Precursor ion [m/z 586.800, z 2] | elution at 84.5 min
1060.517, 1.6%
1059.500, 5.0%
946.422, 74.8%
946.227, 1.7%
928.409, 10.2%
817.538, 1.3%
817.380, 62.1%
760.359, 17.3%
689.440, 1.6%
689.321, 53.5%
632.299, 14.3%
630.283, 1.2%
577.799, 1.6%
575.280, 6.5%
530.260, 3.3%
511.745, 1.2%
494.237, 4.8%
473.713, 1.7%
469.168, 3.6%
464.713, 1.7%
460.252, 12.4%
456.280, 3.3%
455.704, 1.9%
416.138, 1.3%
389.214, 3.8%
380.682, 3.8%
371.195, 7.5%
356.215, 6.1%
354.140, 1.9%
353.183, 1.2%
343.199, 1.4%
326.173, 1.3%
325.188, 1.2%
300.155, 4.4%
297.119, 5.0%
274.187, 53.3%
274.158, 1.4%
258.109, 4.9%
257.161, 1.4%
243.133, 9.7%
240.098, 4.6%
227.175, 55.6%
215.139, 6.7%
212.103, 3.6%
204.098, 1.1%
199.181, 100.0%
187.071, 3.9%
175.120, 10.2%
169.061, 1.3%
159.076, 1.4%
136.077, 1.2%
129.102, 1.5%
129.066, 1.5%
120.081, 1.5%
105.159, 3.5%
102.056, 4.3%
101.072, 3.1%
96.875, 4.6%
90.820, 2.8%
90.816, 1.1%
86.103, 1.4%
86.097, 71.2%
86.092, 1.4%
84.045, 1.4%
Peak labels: {"175.120": "y1 +R", "274.187": "y2 +V", "389.214": "y3 +D", "460.252": "y4 +A", "575.280": "y5 +D", "632.299": "y6 +G", "689.321": "y7 +G", "760.359": "y8 +A", "380.682": "y8++", "817.380": "y9 +G", "946.422": "y10 +E", "473.713": "y10++", "1059.500": "y11 +L", "530.260": "y11++", "227.175": "b2 +LL", "356.215": "b3 +E", "257.161": "y2-NH3", "928.409": "y10-H2O", "464.713": "y10-H2O++", "199.181": "a2", "577.799": "parent-H2O++", "101.072": "internal GA-CO", "129.066": "internal GA", "159.076": "internal EG-CO", "169.061": "internal EG-H2O", "187.071": "internal EG", "215.139": "internal LE-CO", "240.098": "internal EGA-H2O", "243.133": "internal LE", "258.109": "internal EGA", "300.155": "internal LEG", "371.195": "internal LEGA", "84.045": "imm(E-H2O)", "86.097": "imm(L/I)", "102.056": "imm(E)"}
Top candidate: LLEGAGGDADVR
Confidence: secure
Chemical formula: C48H81N15O19
Monoisotopic mass: 1171.5833 Da
Matched intensity: 91%
Backbone bonds with an ion: 11 of 11
Measured neutral mass: 1171.585 Da

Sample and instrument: Conditions of this sample: organism: Synechococcus; treatment: cyanophage infection. Peptides were generated by digestion with trypsin. For these measurements the instrument was Q Exactive and fragmentation was done by HCD.